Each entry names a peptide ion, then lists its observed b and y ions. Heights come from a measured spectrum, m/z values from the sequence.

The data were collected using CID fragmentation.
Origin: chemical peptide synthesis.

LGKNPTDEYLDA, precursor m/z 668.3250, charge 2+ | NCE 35
[205.082] 0.050 <y2>, [299.208] 0.040 <b3>, [318.166] 0.050 <y3>, [413.251] 0.230 <b4>, [428.214] 0.010 <b8²⁺>
[481.229] 0.090 <y4>, [509.746] 0.090 <b9²⁺>, [510.303] 0.040 <b5>, [566.288] 0.210 <b10²⁺>, [583.272] 0.020 <y10²⁺>
[610.272] 0.070 <y5>, [611.351] 0.130 <b6>, [623.801] 1.000 <b11²⁺>, [725.299] 0.030 <y6>, [726.378] 0.160 <b7>
[826.346] 0.020 <y7>, [855.421] 0.190 <b8>, [923.399] 0.220 <y8>, [1018.484] 0.260 <b9>, [1037.442] 0.070 <y9>
[1131.568] 0.300 <b10>, [1165.537] 0.020 <y10>, [1222.559] 0.020 <y11>

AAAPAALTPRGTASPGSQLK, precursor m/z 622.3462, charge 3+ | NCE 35
[214.119] 0.020 <b3>, [453.246] 0.020 <b6>, [551.304] 1.000 <y11²⁺>, [566.330] 0.030 <b7>, [575.322] 0.500 <b13²⁺>
[599.831] 0.060 <y12²⁺>, [650.354] 0.090 <y13²⁺>, [667.377] 0.020 <b8>, [706.896] 0.090 <y14²⁺>, [742.415] 0.050 <y15²⁺>
[777.934] 0.030 <y16²⁺>, [826.460] 0.400 <y17²⁺>, [861.979] 0.090 <y18²⁺>

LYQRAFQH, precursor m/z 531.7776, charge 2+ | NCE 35
[156.077] 0.180 <y1>, [277.155] 0.050 <b2>, [284.135] 0.030 <y2>, [393.704] 0.130 <y6²⁺>, [431.204] 0.070 <y3>
[454.243] 0.030 <b7²⁺>, [475.236] 0.200 <y7²⁺>, [502.241] 0.060 <y4>, [561.314] 0.070 <b4>, [632.352] 0.100 <b5>
[658.342] 0.080 <y5>, [779.420] 0.260 <b6>, [786.401] 0.210 <y6>, [907.478] 1.000 <b7>, [949.464] 0.020 <y7>

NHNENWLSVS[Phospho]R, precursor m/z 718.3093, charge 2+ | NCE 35
[252.109] 0.060 <b2>, [342.117] 0.010 <y2>, [495.195] 0.020 <b4>, [528.218] 0.040 <y4>, [592.758] 0.010 <y9²⁺>
[609.238] 0.030 <b5>, [641.302] 0.030 <y5>, [661.288] 1.000 <y10²⁺>, [795.317] 0.030 <b6>, [827.381] 0.020 <y6>
[908.401] 0.060 <b7>, [941.424] 0.020 <y7>, [995.433] 0.010 <b8>, [1094.501] 0.010 <b9>, [1184.510] 0.040 <y9>

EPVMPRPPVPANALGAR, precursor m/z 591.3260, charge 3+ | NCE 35
[303.178] 0.010 <y3>, [385.219] 0.280 <y8²⁺>, [416.262] 0.020 <y4>, [483.280] 0.040 <y10²⁺>, [531.806] 0.020 <y11²⁺>
[601.342] 0.040 <y6>, [609.857] 0.020 <y12²⁺>, [658.383] 1.000 <y13²⁺>, [672.379] 0.020 <y7>, [723.904] 0.070 <y14²⁺>
[769.432] 0.110 <y8>, [773.438] 0.040 <y15²⁺>

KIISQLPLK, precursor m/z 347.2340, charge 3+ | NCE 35
[130.602] 0.030 <y2²⁺>, [147.113] 0.050 <y1>, [179.128] 0.110 <y3²⁺>, [235.670] 0.040 <y4²⁺>, [242.186] 0.010 <b2>
[260.197] 0.020 <y2>, [285.684] 0.090 <b5²⁺>, [299.700] 0.010 <y5²⁺>, [355.270] 0.060 <b3>, [357.250] 1.000 <y3>
[390.753] 0.030 <b7²⁺>, [442.302] 0.040 <b4>, [447.295] 0.080 <b8²⁺>, [456.300] 0.050 <y8²⁺>, [470.334] 0.240 <y4>
[570.361] 0.520 <b5>, [683.445] 0.050 <b6>

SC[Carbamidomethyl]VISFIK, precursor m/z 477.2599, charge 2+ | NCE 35
[147.113] 0.020 <y1>, [248.070] 0.360 <b2>, [260.197] 0.030 <y2>, [347.138] 0.260 <b3>, [407.265] 0.050 <y3>
[433.744] 0.090 <y7²⁺>, [460.222] 0.220 <b4>, [494.297] 0.240 <y4>, [547.254] 0.030 <b5>, [607.381] 0.610 <y5>
[694.323] 0.040 <b6>, [706.450] 1.000 <y6>, [807.407] 0.080 <b7>

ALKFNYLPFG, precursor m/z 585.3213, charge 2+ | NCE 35
[223.108] 0.030 <y2>, [313.223] 0.010 <b3>, [320.160] 0.670 <y3>, [433.245] 0.250 <y4>, [460.292] 0.040 <b4>
[474.271] 0.080 <b8²⁺>, [493.261] 0.010 <y8²⁺>, [547.805] 0.130 <b9²⁺>, [574.335] 0.040 <b5>, [596.308] 0.020 <y5>
[710.351] 0.010 <y6>, [737.398] 0.260 <b6>, [850.482] 1.000 <b7>, [857.419] 0.060 <y7>, [985.514] 0.070 <y8>

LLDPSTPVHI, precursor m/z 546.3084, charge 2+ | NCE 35
[227.175] 0.320 <b2>, [269.161] 0.040 <y2>, [342.202] 0.600 <b3>, [375.711] 0.210 <y7²⁺>, [433.224] 0.630 <y8²⁺>
[439.255] 0.140 <b4>, [465.282] 0.180 <y4>, [480.761] 0.630 <b9²⁺>, [489.766] 0.220 <y9²⁺>, [526.287] 0.020 <b5>
[566.330] 0.020 <y5>, [627.335] 0.110 <b6>, [653.362] 0.040 <y6>, [750.414] 1.000 <y7>, [823.456] 0.020 <b8>
[865.441] 0.850 <y8>, [960.515] 0.050 <b9>, [978.525] 0.020 <y9>